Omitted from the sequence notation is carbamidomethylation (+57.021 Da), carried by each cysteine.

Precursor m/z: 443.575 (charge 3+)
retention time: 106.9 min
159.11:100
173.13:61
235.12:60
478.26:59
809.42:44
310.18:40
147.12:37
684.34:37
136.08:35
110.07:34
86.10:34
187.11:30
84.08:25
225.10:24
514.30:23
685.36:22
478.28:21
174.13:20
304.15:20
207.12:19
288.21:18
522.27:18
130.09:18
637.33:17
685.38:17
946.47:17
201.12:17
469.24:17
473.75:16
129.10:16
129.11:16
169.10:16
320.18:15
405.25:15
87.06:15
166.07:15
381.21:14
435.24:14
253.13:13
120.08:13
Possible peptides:
1. SVVPHSIMPAYK [almost certain, 99%]
Modifications: none | Chemical formula: C61H97N15O16S | Matched intensity: 59% | Bond coverage: 8 of 11 | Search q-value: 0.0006 | Neutral mass: 1327.703 Da | Order not fixed by the main ion series: S1-V2, S6-M8
Fragment assignments:
imm(H): 110.07
y1-H2O: 129.10
y1-NH3: 130.09
imm(Y): 136.08
y1: 147.12
a2: 159.11
b2-H2O: 169.10
b2: 187.11
internal SI: 201.12
internal PH-CO: 207.12
internal HS: 225.10
internal PH: 235.12
y2: 310.18
y3: 381.21
internal PHSI: 435.24
y8++: 473.75
y4: 478.26
y9++: 522.27
y7: 809.42
y8: 946.47

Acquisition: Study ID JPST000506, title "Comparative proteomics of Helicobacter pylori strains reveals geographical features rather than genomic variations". Sample conditions: organism: Helicobacter pylori. Cleavage enzyme: trypsin.